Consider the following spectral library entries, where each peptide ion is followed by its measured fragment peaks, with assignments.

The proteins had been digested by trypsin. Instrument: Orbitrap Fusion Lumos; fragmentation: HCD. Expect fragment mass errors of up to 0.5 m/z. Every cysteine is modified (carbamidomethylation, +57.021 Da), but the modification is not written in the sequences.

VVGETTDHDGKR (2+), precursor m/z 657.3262
171.11 ... 39% [a2]
175.07 ... 9% [y1]
199.20 ... 17% [b2]
239.05 ... 6%
256.12 ... 8% [b3]
357.24 ... 5% [a4]
360.31 ... 24% [y3]
361.25 ... 5% [y3 isotope]
385.19 ... 5% [b4]
398.13 ... 3%
414.36 ... 5%
447.01 ... 3%
465.37 ... 18% [y8^2]
468.28 ... 3% [b5-H2O]
475.22 ... 4% [y4]
486.21 ... 5% [b5]
502.95 ... 3%
511.40 ... 6%
521.05 ... 4%
527.58 ... 4%
529.56 ... 7%
530.20 ... 5%
536.14 ... 3%
540.66 ... 4%
549.60 ... 14%
558.41 ... 100% [y10^2]
590.12 ... 3%
593.17 ... 4%
595.27 ... 4% [y5-NH3]
598.68 ... 6%
599.31 ... 7%
608.02 ... 57% [y11^2]
612.40 ... 29% [y5]
613.28 ... 12% [y5 isotope]
617.67 ... 4%
626.62 ... 5%
628.03 ... 3%
629.40 ... 3%
630.43 ... 18%
631.47 ... 4%
636.14 ... 7%
639.55 ... 10%
640.24 ... 8%
648.56 ... 27% [parent-H2O^2]
649.33 ... 10%
678.30 ... 3%
727.43 ... 14% [y6]
756.32 ... 3%
828.46 ... 22% [y7]
829.51 ... 7% [y7 isotope]
911.53 ... 3% [y8-H2O]
929.56 ... 34% [y8]
930.53 ... 11% [y8 isotope]
941.55 ... 4%
954.49 ... 5% [b9]
1040.48 ... 3% [y9-H2O]
1058.42 ... 7%
1059.46 ... 3%
1076.47 ... 11%
1097.59 ... 8% [y10-H2O]
1098.50 ... 8%
1115.59 ... 92% [y10]
1116.54 ... 46% [y10 isotope]
1214.66 ... 7% [y11]
Assignment confidence: 99%

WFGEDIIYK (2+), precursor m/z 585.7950
159.10 ... 51%
160.06 ... 6%
170.03 ... 30%
171.00 ... 2%
187.09 ... 5%
201.19 ... 2%
232.09 ... 3%
234.14 ... 19%
235.12 ... 3%
244.12 ... 5%
261.15 ... 11%
277.12 ... 4%
289.15 ... 44%
290.20 ... 8%
292.19 ... 3% [y2-H2O]
302.15 ... 8%
306.22 ... 44% [a2]
307.14 ... 8%
310.18 ... 36% [y2]
311.10 ... 5%
317.17 ... 11% [b2-NH3 or y5-H2O^2]
318.16 ... 3%
334.19 ... 7% [b2]
342.24 ... 4%
346.22 ... 6%
374.13 ... 8%
387.23 ... 8%
415.21 ... 18%
423.27 ... 21% [y3]
424.25 ... 3% [y3 isotope]
449.19 ... 4%
461.38 ... 2%
475.28 ... 5%
489.38 ... 2%
500.24 ... 5%
503.26 ... 3%
528.36 ... 10%
534.37 ... 6%
536.40 ... 11% [y4]
537.31 ... 3% [y4 isotope]
562.30 ... 10%
563.46 ... 11%
577.56 ... 14%
590.23 ... 3%
618.30 ... 20% [b5-NH3]
619.26 ... 5% [b5-NH3 isotope]
651.42 ... 13% [y5]
652.42 ... 4% [y5 isotope]
663.40 ... 3%
675.39 ... 5%
691.35 ... 4%
703.34 ... 3%
731.36 ... 7%
732.35 ... 2%
762.42 ... 3% [y6-H2O]
780.47 ... 12% [y6]
781.45 ... 4% [y6 isotope]
819.49 ... 3% [y7-H2O]
837.50 ... 100% [y7]
838.50 ... 43% [y7 isotope]
939.57 ... 3%
984.54 ... 57% [y8]
985.55 ... 30% [y8 isotope]
1024.58 ... 5% [b8]
Assignment confidence: 99%